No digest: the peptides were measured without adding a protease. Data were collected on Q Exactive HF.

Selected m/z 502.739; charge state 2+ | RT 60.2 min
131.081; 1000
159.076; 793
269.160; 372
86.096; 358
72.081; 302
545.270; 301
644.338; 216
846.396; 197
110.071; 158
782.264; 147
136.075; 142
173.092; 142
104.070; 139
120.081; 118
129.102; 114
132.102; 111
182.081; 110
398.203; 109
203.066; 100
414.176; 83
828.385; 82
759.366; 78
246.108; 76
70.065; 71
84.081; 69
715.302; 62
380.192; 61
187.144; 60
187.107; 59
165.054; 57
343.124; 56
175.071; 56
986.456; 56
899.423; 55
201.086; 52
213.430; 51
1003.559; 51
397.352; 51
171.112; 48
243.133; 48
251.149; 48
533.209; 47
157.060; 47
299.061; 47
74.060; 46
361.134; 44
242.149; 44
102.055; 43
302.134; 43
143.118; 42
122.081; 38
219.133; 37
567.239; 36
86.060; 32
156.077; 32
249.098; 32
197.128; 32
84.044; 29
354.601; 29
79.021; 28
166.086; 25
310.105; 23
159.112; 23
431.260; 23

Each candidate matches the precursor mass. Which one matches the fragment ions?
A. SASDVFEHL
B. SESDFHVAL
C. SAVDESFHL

The answer is SASDVFEHL, option A. Counting the matched b and y ions gives 10 for A, 1 for B and 4 for C.

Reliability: confident
Identified fragments: 131.08 -> a2 | 159.08 -> b2 | 269.16 -> y2 | 86.10 -> imm(L/I) | 72.08 -> imm(V) | 545.27 -> y4 | 644.34 -> y5 | 846.40 -> y7 | 110.07 -> imm(H) | 120.08 -> imm(F) | 132.10 -> y1 | 398.20 -> y3 | 203.07 -> int. SD | 414.18 -> int. FEH | 828.39 -> y7-H2O | 759.37 -> y6 | 246.11 -> b3 | 380.19 -> y3-H2O | 343.12 -> b4-H2O | 175.07 -> int. SD-CO | 899.42 -> y8-H2O | 251.15 -> y2-H2O | 361.13 -> b4 | 102.06 -> imm(E) | 302.13 -> int. SDV | 84.04 -> imm(E-H2O)